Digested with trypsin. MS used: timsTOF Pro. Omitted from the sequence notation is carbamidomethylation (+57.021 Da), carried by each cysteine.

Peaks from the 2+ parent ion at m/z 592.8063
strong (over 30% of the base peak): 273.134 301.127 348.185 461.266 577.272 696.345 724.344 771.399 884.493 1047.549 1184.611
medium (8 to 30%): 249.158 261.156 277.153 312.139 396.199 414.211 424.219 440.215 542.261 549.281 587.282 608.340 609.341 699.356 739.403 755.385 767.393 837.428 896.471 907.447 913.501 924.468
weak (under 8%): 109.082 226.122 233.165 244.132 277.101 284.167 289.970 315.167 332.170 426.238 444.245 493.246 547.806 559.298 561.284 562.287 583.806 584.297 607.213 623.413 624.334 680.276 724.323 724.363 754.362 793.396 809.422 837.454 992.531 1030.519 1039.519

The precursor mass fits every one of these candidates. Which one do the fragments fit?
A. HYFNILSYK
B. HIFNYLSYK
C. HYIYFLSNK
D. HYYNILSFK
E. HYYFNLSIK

C, namely HYIYFLSNK. The number of matched b and y ions is 3 for A, 1 for B, 13 for C, 3 for D and 3 for E.

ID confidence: very high
Explained peaks:
| m/z | ion |
|---|---|
| 244.132 | y2-NH3 |
| 249.158 | internal-YI-CO |
| 261.156 | y2 |
| 273.134 | a2 |
| 277.153 | internal-YI |
| 301.127 | b2 |
| 315.167 | internal-LSN |
| 348.185 | y3 |
| 396.199 | b3-H2O |
| 414.211 | b3 |
| 424.219 | internal-IYF |
| 440.215 | internal-YIY |
| 444.245 | y4-NH3 |
| 461.266 | y4 |
| 549.281 | a4 |
| 577.272 | b4 |
| 583.806 | prec-H2O++ |
| 584.297 | prec-NH3++ |
| 587.282 | internal-YIYF |
| 608.340 | y5 |
| 696.345 | a5 |
| 724.344 | b5 |
| 754.362 | y6-NH3 |
| 771.399 | y6 |
| 837.428 | b6 |
| 884.493 | y7 |
| 924.468 | b7 |
| 1030.519 | y8-NH3 |
| 1047.549 | y8 |
| 1184.611 | prec |